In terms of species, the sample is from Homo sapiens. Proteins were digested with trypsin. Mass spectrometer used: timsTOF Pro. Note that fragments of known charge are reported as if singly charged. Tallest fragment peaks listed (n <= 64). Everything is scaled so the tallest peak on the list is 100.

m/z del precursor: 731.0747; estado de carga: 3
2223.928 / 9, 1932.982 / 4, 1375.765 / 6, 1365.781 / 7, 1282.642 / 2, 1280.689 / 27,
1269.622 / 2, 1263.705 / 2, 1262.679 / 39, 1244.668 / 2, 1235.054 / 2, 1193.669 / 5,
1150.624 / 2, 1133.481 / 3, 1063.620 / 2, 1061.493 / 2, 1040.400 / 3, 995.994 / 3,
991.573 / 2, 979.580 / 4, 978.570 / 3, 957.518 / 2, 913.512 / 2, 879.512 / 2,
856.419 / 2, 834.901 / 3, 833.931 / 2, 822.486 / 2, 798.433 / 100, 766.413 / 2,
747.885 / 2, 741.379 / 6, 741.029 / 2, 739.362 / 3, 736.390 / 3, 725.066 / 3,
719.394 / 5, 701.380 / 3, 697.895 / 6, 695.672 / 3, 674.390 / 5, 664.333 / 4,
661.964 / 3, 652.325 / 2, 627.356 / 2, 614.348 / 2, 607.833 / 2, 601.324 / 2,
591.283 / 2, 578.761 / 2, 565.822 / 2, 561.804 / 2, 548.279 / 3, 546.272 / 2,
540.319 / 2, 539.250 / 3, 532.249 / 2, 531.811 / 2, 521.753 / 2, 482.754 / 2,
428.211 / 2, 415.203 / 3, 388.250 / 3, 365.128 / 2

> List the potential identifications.
LLNRPLDGVTNSLPSPEQLK
Confidence: firm, 99%

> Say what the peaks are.
| m/z | ion |
|---|---|
| 388.250 | y3 |
| 531.811 | b10-NH3²⁺ |
| 540.319 | b10²⁺ |
| 548.279 | y10-NH3²⁺ |
| 614.348 | y5 |
| 652.325 | int PSPEQL |
| 701.380 | y6 |
| 725.066 | p-H2O³⁺ |
| 798.433 | y7 |
| 822.486 | b7 |
| 879.512 | b8 |
| 957.518 | b18-H2O²⁺ |
| 978.570 | b9 |
| 979.580 | b9 iso1 |
| 1193.669 | b11 |
| 1262.679 | b12-H2O |
| 1280.689 | b12 |
| 1375.765 | b13-H2O |

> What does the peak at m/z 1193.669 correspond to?
That peak, m/z 1193.669, is b11: the first 11 residues (LLNRPLDGVTN), charge 1+.